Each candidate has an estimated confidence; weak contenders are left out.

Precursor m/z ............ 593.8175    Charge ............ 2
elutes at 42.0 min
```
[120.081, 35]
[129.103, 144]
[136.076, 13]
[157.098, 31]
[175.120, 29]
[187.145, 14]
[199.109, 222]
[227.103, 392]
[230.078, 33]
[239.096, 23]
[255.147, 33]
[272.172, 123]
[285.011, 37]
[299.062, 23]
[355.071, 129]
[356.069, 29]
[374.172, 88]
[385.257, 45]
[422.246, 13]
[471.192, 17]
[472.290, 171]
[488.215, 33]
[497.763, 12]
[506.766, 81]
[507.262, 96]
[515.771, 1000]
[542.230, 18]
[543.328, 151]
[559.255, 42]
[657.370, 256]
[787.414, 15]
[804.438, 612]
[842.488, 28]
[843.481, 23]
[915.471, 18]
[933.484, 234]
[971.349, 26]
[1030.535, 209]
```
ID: GVPEFNASLPR
How sure: very strong
PTMs: none | Calculated monoisotopic mass: 1185.6142 Da | Precursor mass error: +5.2 ppm | Share of listed intensity explained: 90% | Bonds covered: 9 of 10 | Source protein: Stathmin-4 (STMN4, Q9H169) | Species: Homo sapiens | Measured neutral mass: 1185.620 Da | Order not shown by the fragments: G1-V2
Annotation: 120.08 = imm(F), 129.10 = a2, 157.10 = b2, 175.12 = y1, 199.11 = internal PE-CO, 227.10 = internal PE, 255.15 = y2-NH3, 272.17 = y2, 374.17 = internal PEF, 385.26 = y3, 472.29 = y4, 488.22 = internal PEFN, 506.77 = y9-H2O²⁺, 507.26 = y9-NH3²⁺, 515.77 = y9²⁺, 543.33 = y5, 559.26 = internal PEFNA, 657.37 = y6, 787.41 = y7-NH3, 804.44 = y7, 933.48 = y8, 1030.54 = y9

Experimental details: Derived from Homo sapiens. Precursors were fragmented using HCD.